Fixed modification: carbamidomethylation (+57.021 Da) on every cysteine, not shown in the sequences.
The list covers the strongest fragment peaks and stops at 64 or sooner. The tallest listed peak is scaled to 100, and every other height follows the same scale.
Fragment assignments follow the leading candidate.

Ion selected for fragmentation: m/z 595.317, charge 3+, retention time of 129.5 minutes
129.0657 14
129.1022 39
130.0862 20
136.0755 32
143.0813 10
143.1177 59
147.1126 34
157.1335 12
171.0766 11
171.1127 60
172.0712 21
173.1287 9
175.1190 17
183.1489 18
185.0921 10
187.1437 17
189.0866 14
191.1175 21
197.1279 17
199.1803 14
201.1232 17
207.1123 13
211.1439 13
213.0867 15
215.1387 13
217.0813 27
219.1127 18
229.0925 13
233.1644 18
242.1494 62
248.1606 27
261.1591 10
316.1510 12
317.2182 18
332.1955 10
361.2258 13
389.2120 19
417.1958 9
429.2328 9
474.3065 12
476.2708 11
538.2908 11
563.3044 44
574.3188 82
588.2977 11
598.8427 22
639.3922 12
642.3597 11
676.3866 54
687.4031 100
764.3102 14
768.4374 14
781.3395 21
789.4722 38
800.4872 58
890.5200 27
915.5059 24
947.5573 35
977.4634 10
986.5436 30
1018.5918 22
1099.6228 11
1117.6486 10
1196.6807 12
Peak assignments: 147.1126 is y1, 248.1606 is y2, 476.2708 is y4, 563.3044 is y5, 676.3866 is y6, 789.4722 is y7, 890.5200 is y8, 1117.6486 is y10, 172.0712 is b2, 229.0925 is b3, 781.3395 is b8, 129.1022 is y1-H2O, 130.0862 is y1-NH3, 1099.6228 is y10-H2O, 764.3102 is b8-NH3, 977.4634 is b10-H2O, 316.1510 is internal LSD, 417.1958 is internal SDIT, 429.2328 is internal LLSD
Ranked matches:
#1 NGGLGHMNITLLSDITK (prob. 0.99)
Explained intensity: 29%
Bond coverage: 11 of 16

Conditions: The sample material stems from Mus musculus. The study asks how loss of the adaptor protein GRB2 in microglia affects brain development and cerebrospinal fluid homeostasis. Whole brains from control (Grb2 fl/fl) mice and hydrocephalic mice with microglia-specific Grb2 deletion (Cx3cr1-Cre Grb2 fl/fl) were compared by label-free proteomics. Peptides were generated by digestion with trypsin. Note that the data were acquired on Q Exactive Plus with HCD fragmentation.